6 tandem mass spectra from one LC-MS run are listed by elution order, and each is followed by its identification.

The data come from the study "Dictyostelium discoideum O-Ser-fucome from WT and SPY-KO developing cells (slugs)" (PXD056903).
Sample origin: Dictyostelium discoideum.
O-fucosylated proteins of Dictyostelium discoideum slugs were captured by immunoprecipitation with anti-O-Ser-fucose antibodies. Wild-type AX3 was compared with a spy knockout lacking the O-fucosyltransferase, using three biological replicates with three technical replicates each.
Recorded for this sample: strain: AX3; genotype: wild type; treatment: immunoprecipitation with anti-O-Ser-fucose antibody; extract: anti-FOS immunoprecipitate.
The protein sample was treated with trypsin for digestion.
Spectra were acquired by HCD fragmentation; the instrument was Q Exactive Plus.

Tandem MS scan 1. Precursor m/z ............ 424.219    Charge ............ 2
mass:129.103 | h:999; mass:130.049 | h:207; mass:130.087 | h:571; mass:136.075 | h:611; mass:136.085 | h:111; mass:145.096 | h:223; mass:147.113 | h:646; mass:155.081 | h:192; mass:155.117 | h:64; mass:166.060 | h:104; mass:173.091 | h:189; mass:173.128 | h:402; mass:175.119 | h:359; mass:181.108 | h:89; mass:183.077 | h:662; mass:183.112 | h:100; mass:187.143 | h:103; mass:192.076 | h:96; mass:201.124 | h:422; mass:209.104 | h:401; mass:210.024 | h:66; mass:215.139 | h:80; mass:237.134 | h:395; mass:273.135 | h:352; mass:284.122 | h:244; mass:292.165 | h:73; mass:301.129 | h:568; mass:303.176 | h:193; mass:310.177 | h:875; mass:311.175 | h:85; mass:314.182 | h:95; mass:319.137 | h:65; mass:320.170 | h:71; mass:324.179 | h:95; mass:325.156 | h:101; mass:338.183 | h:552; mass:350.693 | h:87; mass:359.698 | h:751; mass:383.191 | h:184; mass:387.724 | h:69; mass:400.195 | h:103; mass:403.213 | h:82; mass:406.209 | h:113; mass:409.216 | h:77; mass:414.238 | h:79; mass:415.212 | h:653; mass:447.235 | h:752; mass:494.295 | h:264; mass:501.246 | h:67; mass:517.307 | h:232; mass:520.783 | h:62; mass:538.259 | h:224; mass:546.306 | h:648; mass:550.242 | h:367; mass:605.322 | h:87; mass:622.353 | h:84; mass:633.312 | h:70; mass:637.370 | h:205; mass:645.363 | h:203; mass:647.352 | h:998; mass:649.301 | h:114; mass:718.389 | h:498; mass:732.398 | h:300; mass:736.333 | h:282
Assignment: (+42.01)-SATVHYK
Chance of being right: 0.99
Formula: C38H58N10O12
Calculated monoisotopic mass: 846.4236 Da
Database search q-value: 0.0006
Neutral mass: 846.423 Da
Stretches of unproven order: none
Ion assignments:
mass:129.103 | h:999 | ann:y1-H2O; mass:130.049 | h:207 | ann:b1; mass:130.087 | h:571 | ann:y1-NH3; mass:136.075 | h:611 | ann:imm Y; mass:136.085 | h:111 | ann:?; mass:145.096 | h:223 | ann:?; mass:147.113 | h:646 | ann:y1; mass:155.081 | h:192 | ann:?; mass:155.117 | h:64 | ann:?; mass:166.060 | h:104 | ann:?; mass:173.091 | h:189 | ann:a2; mass:173.128 | h:402 | ann:internal TV-CO; mass:175.119 | h:359 | ann:?; mass:181.108 | h:89 | ann:?; mass:183.077 | h:662 | ann:b2-H2O; mass:183.112 | h:100 | ann:internal TV-H2O; mass:187.143 | h:103 | ann:?; mass:192.076 | h:96 | ann:?; mass:201.124 | h:422 | ann:internal TV; mass:209.104 | h:401 | ann:?; mass:210.024 | h:66 | ann:?; mass:215.139 | h:80 | ann:?; mass:237.134 | h:395 | ann:internal VH; mass:273.135 | h:352 | ann:internal HY-CO; mass:284.122 | h:244 | ann:b3-H2O; mass:292.165 | h:73 | ann:y2-H2O; mass:301.129 | h:568 | ann:internal HY; mass:303.176 | h:193 | ann:?; mass:310.177 | h:875 | ann:y2; mass:311.175 | h:85 | ann:?; mass:314.182 | h:95 | ann:?; mass:319.137 | h:65 | ann:?; mass:320.170 | h:71 | ann:internal TVH-H2O; mass:324.179 | h:95 | ann:y5++; mass:325.156 | h:101 | ann:?; mass:338.183 | h:552 | ann:internal TVH; mass:350.693 | h:87 | ann:y6-H2O++; mass:359.698 | h:751 | ann:y6++; mass:383.191 | h:184 | ann:b4-H2O; mass:387.724 | h:69 | ann:?; mass:400.195 | h:103 | ann:?; mass:403.213 | h:82 | ann:?; mass:406.209 | h:113 | ann:?; mass:409.216 | h:77 | ann:?; mass:414.238 | h:79 | ann:?; mass:415.212 | h:653 | ann:precursor-H2O++; mass:447.235 | h:752 | ann:y3; mass:494.295 | h:264 | ann:?; mass:501.246 | h:67 | ann:internal TVHY; mass:517.307 | h:232 | ann:?; mass:520.783 | h:62 | ann:?; mass:538.259 | h:224 | ann:b5; mass:546.306 | h:648 | ann:y4; mass:550.242 | h:367 | ann:?; mass:605.322 | h:87 | ann:?; mass:622.353 | h:84 | ann:?; mass:633.312 | h:70 | ann:?; mass:637.370 | h:205 | ann:?; mass:645.363 | h:203 | ann:?; mass:647.352 | h:998 | ann:y5; mass:649.301 | h:114 | ann:?; mass:718.389 | h:498 | ann:y6; mass:732.398 | h:300 | ann:?; mass:736.333 | h:282 | ann:?

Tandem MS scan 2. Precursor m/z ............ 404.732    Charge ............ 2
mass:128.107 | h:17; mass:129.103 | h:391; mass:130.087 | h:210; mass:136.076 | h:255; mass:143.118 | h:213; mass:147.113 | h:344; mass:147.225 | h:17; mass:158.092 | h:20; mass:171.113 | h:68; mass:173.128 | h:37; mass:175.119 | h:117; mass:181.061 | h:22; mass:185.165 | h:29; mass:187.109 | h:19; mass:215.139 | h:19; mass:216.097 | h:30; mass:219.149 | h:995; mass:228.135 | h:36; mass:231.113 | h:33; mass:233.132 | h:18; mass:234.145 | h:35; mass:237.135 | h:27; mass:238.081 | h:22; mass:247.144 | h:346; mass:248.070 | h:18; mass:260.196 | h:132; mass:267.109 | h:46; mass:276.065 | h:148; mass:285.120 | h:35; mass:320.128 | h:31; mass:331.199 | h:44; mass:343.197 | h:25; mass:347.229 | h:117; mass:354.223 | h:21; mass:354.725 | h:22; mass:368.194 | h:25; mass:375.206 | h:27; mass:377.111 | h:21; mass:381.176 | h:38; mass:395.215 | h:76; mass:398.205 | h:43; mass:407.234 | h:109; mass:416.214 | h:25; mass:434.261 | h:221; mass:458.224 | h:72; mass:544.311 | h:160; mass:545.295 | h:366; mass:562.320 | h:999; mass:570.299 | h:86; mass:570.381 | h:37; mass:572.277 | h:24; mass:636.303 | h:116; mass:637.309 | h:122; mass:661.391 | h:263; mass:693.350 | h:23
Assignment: FVQSSLK
Chance of being right: 0.99
Formula: C37H61N9O11
Calculated monoisotopic mass: 807.4491 Da
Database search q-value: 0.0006
Neutral mass: 807.449 Da
Stretches of unproven order: none
Ion assignments:
mass:128.107 | h:17 | ann:?; mass:129.103 | h:391 | ann:y1-H2O; mass:130.087 | h:210 | ann:y1-NH3; mass:136.076 | h:255 | ann:?; mass:143.118 | h:213 | ann:?; mass:147.113 | h:344 | ann:y1; mass:147.225 | h:17 | ann:?; mass:158.092 | h:20 | ann:?; mass:171.113 | h:68 | ann:?; mass:173.128 | h:37 | ann:?; mass:175.119 | h:117 | ann:?; mass:181.061 | h:22 | ann:?; mass:185.165 | h:29 | ann:?; mass:187.109 | h:19 | ann:?; mass:215.139 | h:19 | ann:?; mass:216.097 | h:30 | ann:internal QS; mass:219.149 | h:995 | ann:a2; mass:228.135 | h:36 | ann:internal VQ; mass:231.113 | h:33 | ann:?; mass:233.132 | h:18 | ann:?; mass:234.145 | h:35 | ann:?; mass:237.135 | h:27 | ann:?; mass:238.081 | h:22 | ann:?; mass:247.144 | h:346 | ann:b2; mass:248.070 | h:18 | ann:?; mass:260.196 | h:132 | ann:y2; mass:267.109 | h:46 | ann:?; mass:276.065 | h:148 | ann:?; mass:285.120 | h:35 | ann:?; mass:320.128 | h:31 | ann:?; mass:331.199 | h:44 | ann:y6++; mass:343.197 | h:25 | ann:?; mass:347.229 | h:117 | ann:y3; mass:354.223 | h:21 | ann:?; mass:354.725 | h:22 | ann:?; mass:368.194 | h:25 | ann:?; mass:375.206 | h:27 | ann:b3; mass:377.111 | h:21 | ann:?; mass:381.176 | h:38 | ann:?; mass:395.215 | h:76 | ann:?; mass:398.205 | h:43 | ann:?; mass:407.234 | h:109 | ann:?; mass:416.214 | h:25 | ann:internal QSSL; mass:434.261 | h:221 | ann:y4; mass:458.224 | h:72 | ann:?; mass:544.311 | h:160 | ann:y5-H2O; mass:545.295 | h:366 | ann:y5-NH3; mass:562.320 | h:999 | ann:y5; mass:570.299 | h:86 | ann:?; mass:570.381 | h:37 | ann:?; mass:572.277 | h:24 | ann:?; mass:636.303 | h:116 | ann:?; mass:637.309 | h:122 | ann:?; mass:661.391 | h:263 | ann:y6; mass:693.350 | h:23 | ann:?

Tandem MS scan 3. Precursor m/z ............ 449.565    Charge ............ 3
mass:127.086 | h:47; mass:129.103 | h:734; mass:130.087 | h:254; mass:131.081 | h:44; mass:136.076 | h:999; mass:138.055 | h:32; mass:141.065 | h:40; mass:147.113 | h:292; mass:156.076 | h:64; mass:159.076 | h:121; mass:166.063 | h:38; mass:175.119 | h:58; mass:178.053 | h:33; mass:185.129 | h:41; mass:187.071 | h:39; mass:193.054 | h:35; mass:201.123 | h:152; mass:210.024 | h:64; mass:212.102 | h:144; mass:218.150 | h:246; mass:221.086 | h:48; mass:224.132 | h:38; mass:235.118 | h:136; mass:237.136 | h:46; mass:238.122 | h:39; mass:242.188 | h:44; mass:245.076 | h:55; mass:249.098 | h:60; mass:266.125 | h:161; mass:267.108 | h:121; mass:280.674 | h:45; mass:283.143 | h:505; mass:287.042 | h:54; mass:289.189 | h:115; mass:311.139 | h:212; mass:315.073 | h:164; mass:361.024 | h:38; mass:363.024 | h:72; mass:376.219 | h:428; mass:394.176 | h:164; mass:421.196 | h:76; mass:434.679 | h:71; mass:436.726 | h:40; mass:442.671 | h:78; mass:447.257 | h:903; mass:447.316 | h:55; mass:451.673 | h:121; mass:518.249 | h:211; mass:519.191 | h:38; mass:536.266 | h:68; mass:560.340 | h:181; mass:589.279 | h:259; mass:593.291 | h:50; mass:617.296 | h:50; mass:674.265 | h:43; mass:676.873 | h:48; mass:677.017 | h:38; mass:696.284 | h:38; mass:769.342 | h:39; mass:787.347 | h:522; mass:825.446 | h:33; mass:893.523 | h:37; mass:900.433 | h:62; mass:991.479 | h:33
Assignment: IKEDEGDIASAAK
Chance of being right: 0.99
Formula: C56H95N15O23
Calculated monoisotopic mass: 1345.6725 Da
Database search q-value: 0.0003
Neutral mass: 1345.673 Da
Stretches of unproven order: E3-D7
Ion assignments:
mass:127.086 | h:47 | ann:?; mass:129.103 | h:734 | ann:y1-H2O; mass:130.087 | h:254 | ann:y1-NH3; mass:131.081 | h:44 | ann:internal AS-CO; mass:136.076 | h:999 | ann:?; mass:138.055 | h:32 | ann:?; mass:141.065 | h:40 | ann:internal AS-H2O; mass:147.113 | h:292 | ann:y1; mass:156.076 | h:64 | ann:?; mass:159.076 | h:121 | ann:internal AS; mass:166.063 | h:38 | ann:?; mass:175.119 | h:58 | ann:?; mass:178.053 | h:33 | ann:?; mass:185.129 | h:41 | ann:internal IA; mass:187.071 | h:39 | ann:internal EG; mass:193.054 | h:35 | ann:?; mass:201.123 | h:152 | ann:y2-NH3; mass:210.024 | h:64 | ann:?; mass:212.102 | h:144 | ann:?; mass:218.150 | h:246 | ann:y2; mass:221.086 | h:48 | ann:?; mass:224.132 | h:38 | ann:y5++; mass:235.118 | h:136 | ann:b4-NH3++; mass:237.136 | h:46 | ann:?; mass:238.122 | h:39 | ann:?; mass:242.188 | h:44 | ann:b2; mass:245.076 | h:55 | ann:internal ED; mass:249.098 | h:60 | ann:?; mass:266.125 | h:161 | ann:?; mass:267.108 | h:121 | ann:?; mass:280.674 | h:45 | ann:y6++; mass:283.143 | h:505 | ann:?; mass:287.042 | h:54 | ann:?; mass:289.189 | h:115 | ann:y3; mass:311.139 | h:212 | ann:?; mass:315.073 | h:164 | ann:?; mass:361.024 | h:38 | ann:?; mass:363.024 | h:72 | ann:?; mass:376.219 | h:428 | ann:y4; mass:394.176 | h:164 | ann:b7++; mass:421.196 | h:76 | ann:?; mass:434.679 | h:71 | ann:?; mass:436.726 | h:40 | ann:?; mass:442.671 | h:78 | ann:?; mass:447.257 | h:903 | ann:y5; mass:447.316 | h:55 | ann:?; mass:451.673 | h:121 | ann:?; mass:518.249 | h:211 | ann:?; mass:519.191 | h:38 | ann:?; mass:536.266 | h:68 | ann:?; mass:560.340 | h:181 | ann:y6; mass:589.279 | h:259 | ann:?; mass:593.291 | h:50 | ann:?; mass:617.296 | h:50 | ann:y12++; mass:674.265 | h:43 | ann:?; mass:676.873 | h:48 | ann:?; mass:677.017 | h:38 | ann:?; mass:696.284 | h:38 | ann:?; mass:769.342 | h:39 | ann:b7-H2O; mass:787.347 | h:522 | ann:b7; mass:825.446 | h:33 | ann:?; mass:893.523 | h:37 | ann:?; mass:900.433 | h:62 | ann:b8; mass:991.479 | h:33 | ann:?

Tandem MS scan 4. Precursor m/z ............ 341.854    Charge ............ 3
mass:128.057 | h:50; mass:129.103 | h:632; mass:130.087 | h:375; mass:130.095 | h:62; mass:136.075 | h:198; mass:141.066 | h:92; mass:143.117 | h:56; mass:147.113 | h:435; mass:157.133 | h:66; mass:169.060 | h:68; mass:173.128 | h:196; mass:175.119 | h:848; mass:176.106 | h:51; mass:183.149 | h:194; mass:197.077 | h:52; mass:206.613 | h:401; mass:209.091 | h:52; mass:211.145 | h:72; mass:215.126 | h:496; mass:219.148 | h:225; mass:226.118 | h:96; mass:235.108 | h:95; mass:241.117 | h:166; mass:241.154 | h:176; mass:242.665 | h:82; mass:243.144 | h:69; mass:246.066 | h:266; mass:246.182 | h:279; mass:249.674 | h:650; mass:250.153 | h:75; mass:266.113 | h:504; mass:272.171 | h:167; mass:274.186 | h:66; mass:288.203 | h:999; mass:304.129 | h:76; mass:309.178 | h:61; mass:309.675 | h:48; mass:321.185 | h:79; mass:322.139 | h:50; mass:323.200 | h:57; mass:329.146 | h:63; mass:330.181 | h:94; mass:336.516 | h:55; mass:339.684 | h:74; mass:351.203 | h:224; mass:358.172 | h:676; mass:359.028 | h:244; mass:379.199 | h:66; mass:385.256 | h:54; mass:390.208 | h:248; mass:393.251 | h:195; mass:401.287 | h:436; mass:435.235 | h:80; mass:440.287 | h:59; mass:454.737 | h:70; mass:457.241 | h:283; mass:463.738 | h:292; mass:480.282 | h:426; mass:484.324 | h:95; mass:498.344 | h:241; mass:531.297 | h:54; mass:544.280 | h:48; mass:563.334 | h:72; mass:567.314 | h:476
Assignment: KNDVSSFVK
Chance of being right: 0.99
Formula: C45H74N12O15
Calculated monoisotopic mass: 1022.5397 Da
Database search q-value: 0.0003
Neutral mass: 1022.540 Da
Stretches of unproven order: K1-N2
Ion assignments:
mass:128.057 | h:50 | ann:?; mass:129.103 | h:632 | ann:y1-H2O; mass:130.087 | h:375 | ann:y1-NH3; mass:130.095 | h:62 | ann:?; mass:136.075 | h:198 | ann:?; mass:141.066 | h:92 | ann:?; mass:143.117 | h:56 | ann:?; mass:147.113 | h:435 | ann:y1; mass:157.133 | h:66 | ann:?; mass:169.060 | h:68 | ann:?; mass:173.128 | h:196 | ann:?; mass:175.119 | h:848 | ann:?; mass:176.106 | h:51 | ann:?; mass:183.149 | h:194 | ann:?; mass:197.077 | h:52 | ann:?; mass:206.613 | h:401 | ann:?; mass:209.091 | h:52 | ann:?; mass:211.145 | h:72 | ann:?; mass:215.126 | h:496 | ann:?; mass:219.148 | h:225 | ann:?; mass:226.118 | h:96 | ann:b2-NH3; mass:235.108 | h:95 | ann:?; mass:241.117 | h:166 | ann:?; mass:241.154 | h:176 | ann:?; mass:242.665 | h:82 | ann:?; mass:243.144 | h:69 | ann:b2; mass:246.066 | h:266 | ann:?; mass:246.182 | h:279 | ann:y2; mass:249.674 | h:650 | ann:?; mass:250.153 | h:75 | ann:?; mass:266.113 | h:504 | ann:?; mass:272.171 | h:167 | ann:?; mass:274.186 | h:66 | ann:?; mass:288.203 | h:999 | ann:?; mass:304.129 | h:76 | ann:internal SSF-H2O; mass:309.178 | h:61 | ann:?; mass:309.675 | h:48 | ann:?; mass:321.185 | h:79 | ann:?; mass:322.139 | h:50 | ann:internal SSF; mass:323.200 | h:57 | ann:?; mass:329.146 | h:63 | ann:internal NDV; mass:330.181 | h:94 | ann:a3; mass:336.516 | h:55 | ann:?; mass:339.684 | h:74 | ann:?; mass:351.203 | h:224 | ann:?; mass:358.172 | h:676 | ann:b3; mass:359.028 | h:244 | ann:?; mass:379.199 | h:66 | ann:?; mass:385.256 | h:54 | ann:?; mass:390.208 | h:248 | ann:?; mass:393.251 | h:195 | ann:y3; mass:401.287 | h:436 | ann:?; mass:435.235 | h:80 | ann:?; mass:440.287 | h:59 | ann:?; mass:454.737 | h:70 | ann:?; mass:457.241 | h:283 | ann:b4; mass:463.738 | h:292 | ann:?; mass:480.282 | h:426 | ann:y4; mass:484.324 | h:95 | ann:?; mass:498.344 | h:241 | ann:?; mass:531.297 | h:54 | ann:?; mass:544.280 | h:48 | ann:b5; mass:563.334 | h:72 | ann:?; mass:567.314 | h:476 | ann:y5

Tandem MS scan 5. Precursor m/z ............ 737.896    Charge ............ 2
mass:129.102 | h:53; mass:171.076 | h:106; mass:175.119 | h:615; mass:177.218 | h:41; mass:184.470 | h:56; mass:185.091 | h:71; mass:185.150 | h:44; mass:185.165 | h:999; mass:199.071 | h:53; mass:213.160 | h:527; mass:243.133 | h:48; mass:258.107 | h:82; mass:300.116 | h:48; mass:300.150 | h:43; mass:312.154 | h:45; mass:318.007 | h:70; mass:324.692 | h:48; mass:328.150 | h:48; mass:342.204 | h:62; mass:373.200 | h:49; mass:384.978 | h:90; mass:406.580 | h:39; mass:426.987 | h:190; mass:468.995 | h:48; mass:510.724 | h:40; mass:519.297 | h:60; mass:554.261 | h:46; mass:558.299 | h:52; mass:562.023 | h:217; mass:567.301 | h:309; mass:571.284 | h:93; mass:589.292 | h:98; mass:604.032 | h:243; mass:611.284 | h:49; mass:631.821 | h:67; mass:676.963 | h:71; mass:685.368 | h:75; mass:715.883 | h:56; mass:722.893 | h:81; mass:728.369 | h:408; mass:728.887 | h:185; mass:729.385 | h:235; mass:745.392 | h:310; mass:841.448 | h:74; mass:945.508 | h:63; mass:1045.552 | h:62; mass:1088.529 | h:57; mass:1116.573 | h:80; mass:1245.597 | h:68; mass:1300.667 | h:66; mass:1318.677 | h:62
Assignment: VIESTSLPETSRR
Chance of being right: 0.99
Formula: C61H107N19O23
Calculated monoisotopic mass: 1473.7787 Da
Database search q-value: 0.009
Neutral mass: 1473.777 Da
Stretches of unproven order: V1-I2, S4-T5, S6-L7, P8-E9, T10-R12
Ion assignments:
mass:129.102 | h:53 | ann:?; mass:171.076 | h:106 | ann:?; mass:175.119 | h:615 | ann:y1; mass:177.218 | h:41 | ann:?; mass:184.470 | h:56 | ann:?; mass:185.091 | h:71 | ann:?; mass:185.150 | h:44 | ann:?; mass:185.165 | h:999 | ann:a2; mass:199.071 | h:53 | ann:?; mass:213.160 | h:527 | ann:b2; mass:243.133 | h:48 | ann:internal IE; mass:258.107 | h:82 | ann:?; mass:300.116 | h:48 | ann:?; mass:300.150 | h:43 | ann:?; mass:312.154 | h:45 | ann:?; mass:318.007 | h:70 | ann:?; mass:324.692 | h:48 | ann:?; mass:328.150 | h:48 | ann:internal PET; mass:342.204 | h:62 | ann:b3; mass:373.200 | h:49 | ann:y6++; mass:384.978 | h:90 | ann:?; mass:406.580 | h:39 | ann:?; mass:426.987 | h:190 | ann:?; mass:468.995 | h:48 | ann:?; mass:510.724 | h:40 | ann:?; mass:519.297 | h:60 | ann:y4; mass:554.261 | h:46 | ann:?; mass:558.299 | h:52 | ann:y10-H2O++; mass:562.023 | h:217 | ann:?; mass:567.301 | h:309 | ann:y10++; mass:571.284 | h:93 | ann:internal PETSR; mass:589.292 | h:98 | ann:?; mass:604.032 | h:243 | ann:?; mass:611.284 | h:49 | ann:?; mass:631.821 | h:67 | ann:y11++; mass:676.963 | h:71 | ann:?; mass:685.368 | h:75 | ann:?; mass:715.883 | h:56 | ann:?; mass:722.893 | h:81 | ann:?; mass:728.369 | h:408 | ann:y6-NH3; mass:728.887 | h:185 | ann:precursor-H2O++; mass:729.385 | h:235 | ann:precursor-NH3++; mass:745.392 | h:310 | ann:y6; mass:841.448 | h:74 | ann:y7-NH3; mass:945.508 | h:63 | ann:y8; mass:1045.552 | h:62 | ann:?; mass:1088.529 | h:57 | ann:?; mass:1116.573 | h:80 | ann:y10-NH3; mass:1245.597 | h:68 | ann:y11-NH3; mass:1300.667 | h:66 | ann:b12; mass:1318.677 | h:62 | ann:?

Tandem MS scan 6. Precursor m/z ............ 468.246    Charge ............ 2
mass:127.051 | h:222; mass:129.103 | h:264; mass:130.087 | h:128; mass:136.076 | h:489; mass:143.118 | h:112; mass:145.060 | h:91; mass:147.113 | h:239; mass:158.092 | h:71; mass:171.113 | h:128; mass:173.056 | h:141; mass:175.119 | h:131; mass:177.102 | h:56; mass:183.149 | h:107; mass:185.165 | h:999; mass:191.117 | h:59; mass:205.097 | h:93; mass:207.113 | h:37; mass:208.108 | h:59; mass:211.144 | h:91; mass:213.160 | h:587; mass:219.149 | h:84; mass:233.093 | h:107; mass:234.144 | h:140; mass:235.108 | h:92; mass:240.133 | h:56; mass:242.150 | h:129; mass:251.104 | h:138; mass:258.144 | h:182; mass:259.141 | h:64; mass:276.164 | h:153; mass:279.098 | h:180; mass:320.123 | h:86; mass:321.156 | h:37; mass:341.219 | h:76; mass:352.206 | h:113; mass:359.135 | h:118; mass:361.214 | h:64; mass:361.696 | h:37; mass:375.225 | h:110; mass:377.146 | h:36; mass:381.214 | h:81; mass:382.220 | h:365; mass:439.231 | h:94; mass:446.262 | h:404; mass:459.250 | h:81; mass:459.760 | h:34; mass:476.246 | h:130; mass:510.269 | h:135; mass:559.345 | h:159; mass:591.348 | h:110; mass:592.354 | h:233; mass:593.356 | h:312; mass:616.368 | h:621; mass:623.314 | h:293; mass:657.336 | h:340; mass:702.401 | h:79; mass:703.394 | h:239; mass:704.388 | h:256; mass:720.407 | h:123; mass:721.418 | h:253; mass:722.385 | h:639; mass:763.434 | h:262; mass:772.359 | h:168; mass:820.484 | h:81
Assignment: GDFGIAVEK
Chance of being right: 0.99
Formula: C42H66N10O14
Calculated monoisotopic mass: 934.4760 Da
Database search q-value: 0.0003
Neutral mass: 934.477 Da
Stretches of unproven order: G1-D2, V7-E8
Ion assignments:
mass:127.051 | h:222 | ann:?; mass:129.103 | h:264 | ann:y1-H2O; mass:130.087 | h:128 | ann:y1-NH3; mass:136.076 | h:489 | ann:?; mass:143.118 | h:112 | ann:?; mass:145.060 | h:91 | ann:a2; mass:147.113 | h:239 | ann:y1; mass:158.092 | h:71 | ann:?; mass:171.113 | h:128 | ann:?; mass:173.056 | h:141 | ann:b2; mass:175.119 | h:131 | ann:?; mass:177.102 | h:56 | ann:?; mass:183.149 | h:107 | ann:?; mass:185.165 | h:999 | ann:?; mass:191.117 | h:59 | ann:?; mass:205.097 | h:93 | ann:?; mass:207.113 | h:37 | ann:?; mass:208.108 | h:59 | ann:?; mass:211.144 | h:91 | ann:?; mass:213.160 | h:587 | ann:?; mass:219.149 | h:84 | ann:?; mass:233.093 | h:107 | ann:?; mass:234.144 | h:140 | ann:?; mass:235.108 | h:92 | ann:?; mass:240.133 | h:56 | ann:?; mass:242.150 | h:129 | ann:internal GIA; mass:251.104 | h:138 | ann:?; mass:258.144 | h:182 | ann:y2-H2O; mass:259.141 | h:64 | ann:?; mass:276.164 | h:153 | ann:?; mass:279.098 | h:180 | ann:?; mass:320.123 | h:86 | ann:b3; mass:321.156 | h:37 | ann:?; mass:341.219 | h:76 | ann:internal GIAV; mass:352.206 | h:113 | ann:?; mass:359.135 | h:118 | ann:b4-H2O; mass:361.214 | h:64 | ann:?; mass:361.696 | h:37 | ann:?; mass:375.225 | h:110 | ann:y3; mass:377.146 | h:36 | ann:b4; mass:381.214 | h:81 | ann:?; mass:382.220 | h:365 | ann:y7++; mass:439.231 | h:94 | ann:?; mass:446.262 | h:404 | ann:y4; mass:459.250 | h:81 | ann:?; mass:459.760 | h:34 | ann:?; mass:476.246 | h:130 | ann:?; mass:510.269 | h:135 | ann:?; mass:559.345 | h:159 | ann:y5; mass:591.348 | h:110 | ann:?; mass:592.354 | h:233 | ann:?; mass:593.356 | h:312 | ann:?; mass:616.368 | h:621 | ann:y6; mass:623.314 | h:293 | ann:?; mass:657.336 | h:340 | ann:?; mass:702.401 | h:79 | ann:?; mass:703.394 | h:239 | ann:?; mass:704.388 | h:256 | ann:?; mass:720.407 | h:123 | ann:?; mass:721.418 | h:253 | ann:?; mass:722.385 | h:639 | ann:?; mass:763.434 | h:262 | ann:y7; mass:772.359 | h:168 | ann:?; mass:820.484 | h:81 | ann:?